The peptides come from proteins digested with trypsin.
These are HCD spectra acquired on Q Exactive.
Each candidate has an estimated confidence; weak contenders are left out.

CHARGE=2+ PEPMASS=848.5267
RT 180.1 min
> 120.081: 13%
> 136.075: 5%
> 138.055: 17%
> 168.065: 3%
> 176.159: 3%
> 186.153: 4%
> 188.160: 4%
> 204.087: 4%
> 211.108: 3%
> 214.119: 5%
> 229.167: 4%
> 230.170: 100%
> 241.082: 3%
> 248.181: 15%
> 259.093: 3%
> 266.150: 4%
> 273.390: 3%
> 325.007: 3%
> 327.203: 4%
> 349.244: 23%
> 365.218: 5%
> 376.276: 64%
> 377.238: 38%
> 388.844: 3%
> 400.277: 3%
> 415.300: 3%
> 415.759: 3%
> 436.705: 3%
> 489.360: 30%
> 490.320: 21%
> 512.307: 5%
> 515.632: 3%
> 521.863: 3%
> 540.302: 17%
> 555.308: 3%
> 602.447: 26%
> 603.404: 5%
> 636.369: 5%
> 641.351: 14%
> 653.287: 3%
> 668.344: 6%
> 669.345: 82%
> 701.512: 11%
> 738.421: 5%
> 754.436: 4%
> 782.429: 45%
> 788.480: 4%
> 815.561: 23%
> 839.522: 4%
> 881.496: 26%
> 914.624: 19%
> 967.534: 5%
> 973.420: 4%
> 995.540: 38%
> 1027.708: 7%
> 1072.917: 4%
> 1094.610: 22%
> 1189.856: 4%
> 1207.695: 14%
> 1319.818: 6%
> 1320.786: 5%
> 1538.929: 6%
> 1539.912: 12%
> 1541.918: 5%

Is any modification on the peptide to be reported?
Yes. To report: a TMT 6/10/11-plex tag on the N-terminus and a TMT 6/10/11-plex tag on K10.

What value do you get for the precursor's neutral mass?
1695.039 Da, found by subtracting 1.00728 from the m/z and multiplying the difference by 2.

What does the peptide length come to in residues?
Peptide length = 10 residues.

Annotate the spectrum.
F immonium at 120.081, Y immonium at 136.075, VN internal at 214.119, tag ion at 230.170, IVN internal at 327.203, a1 at 349.244, y1 at 376.276, b1 at 377.238, y2 at 489.360, a2 at 512.307, b2 at 540.302, y3 at 602.447, a3 at 641.351, b3 at 669.345, y4 at 701.512, a4 at 754.436, b4 at 782.429, y5 at 815.561, precursor-H2O 2+ at 839.522, b5 at 881.496, y6 at 914.624, b6 at 995.540, y7 at 1027.708, b7 at 1094.610, b8 at 1207.695, y9 at 1319.818, b9 at 1320.786

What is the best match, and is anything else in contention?
[TMT6plex]-FYEIVNVLLK[TMT6plex]
Est. probability: 99%

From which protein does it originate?
Spatacsin (SPG11, Q96JI7), residues 2420 to 2429.

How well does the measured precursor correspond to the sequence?
m/z (calc) = 848.5261; error = +0.7 ppm.

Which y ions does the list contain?
y1, y2, y3, y4, y5, y6, y7 and y9.